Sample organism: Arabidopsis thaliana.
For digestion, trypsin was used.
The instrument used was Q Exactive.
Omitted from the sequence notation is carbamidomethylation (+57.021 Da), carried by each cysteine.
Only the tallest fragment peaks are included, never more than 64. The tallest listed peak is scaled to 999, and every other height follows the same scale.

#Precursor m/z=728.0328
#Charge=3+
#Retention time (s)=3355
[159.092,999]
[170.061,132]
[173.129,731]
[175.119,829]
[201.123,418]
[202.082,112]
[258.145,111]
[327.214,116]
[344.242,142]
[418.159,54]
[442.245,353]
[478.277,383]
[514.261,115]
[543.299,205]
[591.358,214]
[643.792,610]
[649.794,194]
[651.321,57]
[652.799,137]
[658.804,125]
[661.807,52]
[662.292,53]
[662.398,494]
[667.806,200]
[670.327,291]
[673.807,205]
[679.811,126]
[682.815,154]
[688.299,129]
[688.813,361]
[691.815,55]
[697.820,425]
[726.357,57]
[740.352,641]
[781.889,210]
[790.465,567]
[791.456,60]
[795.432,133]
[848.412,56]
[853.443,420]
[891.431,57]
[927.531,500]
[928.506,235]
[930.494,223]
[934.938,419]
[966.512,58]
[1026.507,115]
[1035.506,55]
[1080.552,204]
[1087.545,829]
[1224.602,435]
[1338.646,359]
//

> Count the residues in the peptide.
A total of 19 residues.

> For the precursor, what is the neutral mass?
Neutral mass: 2181.077 Da; formula: (m/z − 1.00728) × 3.

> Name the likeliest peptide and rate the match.
LSLSSDQLNHCHQALGVFR
P(correct): 99%

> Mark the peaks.
1087.545 y9 | 175.119 y1 | 173.129 a2 | 790.465 y7 | 927.531 y8 | 662.398 y6 | 1224.602 y10 | 934.938 y16²⁺ | 201.123 b2 | 478.277 y4 | 1338.646 y11 | 591.358 y5 | 781.889 y13-NH3²⁺ | 688.299 b12-NH3²⁺ | 726.357 y12²⁺ | 891.431 y15²⁺ | 418.159 internal SSDQ

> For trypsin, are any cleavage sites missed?
None present.

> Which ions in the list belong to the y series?
y1, y4, y5, y6, y7, y8, y9, y10, y11, y12, y15 and y16.